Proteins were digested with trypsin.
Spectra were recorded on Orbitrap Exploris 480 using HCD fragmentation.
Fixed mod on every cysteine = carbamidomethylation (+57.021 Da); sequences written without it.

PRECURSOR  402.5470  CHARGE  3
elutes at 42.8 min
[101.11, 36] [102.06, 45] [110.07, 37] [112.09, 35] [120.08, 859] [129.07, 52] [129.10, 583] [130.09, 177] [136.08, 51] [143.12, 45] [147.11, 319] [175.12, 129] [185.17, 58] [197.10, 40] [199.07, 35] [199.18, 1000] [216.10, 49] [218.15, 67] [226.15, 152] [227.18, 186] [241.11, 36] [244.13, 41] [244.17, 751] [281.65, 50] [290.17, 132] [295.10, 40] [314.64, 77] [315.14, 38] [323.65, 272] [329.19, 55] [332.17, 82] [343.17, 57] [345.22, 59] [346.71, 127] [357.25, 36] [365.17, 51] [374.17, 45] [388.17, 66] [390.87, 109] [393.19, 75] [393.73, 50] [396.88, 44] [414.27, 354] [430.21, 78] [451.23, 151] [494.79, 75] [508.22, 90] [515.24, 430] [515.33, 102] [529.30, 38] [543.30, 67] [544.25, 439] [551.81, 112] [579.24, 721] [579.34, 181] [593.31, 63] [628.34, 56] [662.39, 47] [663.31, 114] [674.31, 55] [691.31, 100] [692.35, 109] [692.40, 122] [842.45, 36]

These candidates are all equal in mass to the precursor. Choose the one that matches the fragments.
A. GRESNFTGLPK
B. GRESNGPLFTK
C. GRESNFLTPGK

The answer is GRESNFTGLPK, option A. Matched b and y ions per candidate: 9 for A, 5 for B and 7 for C.

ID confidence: high
Marked peaks:
147.11 → y1+ +K
244.17 → y2+ +P
357.25 → y3+ +L
414.27 → y4+ +G
662.39 → y6+ +FT
343.17 → b3+ +GRE
430.21 → b4+ +S
544.25 → b5+ +N
691.31 → b6+ +F
129.10 → y1-H2O+
130.09 → y1-NH3+
226.15 → y2-H2O+
197.10 → b2-NH3+
388.17 → b7-NH3++
396.88 → parent-NH3+++
101.11 → imm K
102.06 → imm E
112.09 → imm R-NH3
120.08 → imm F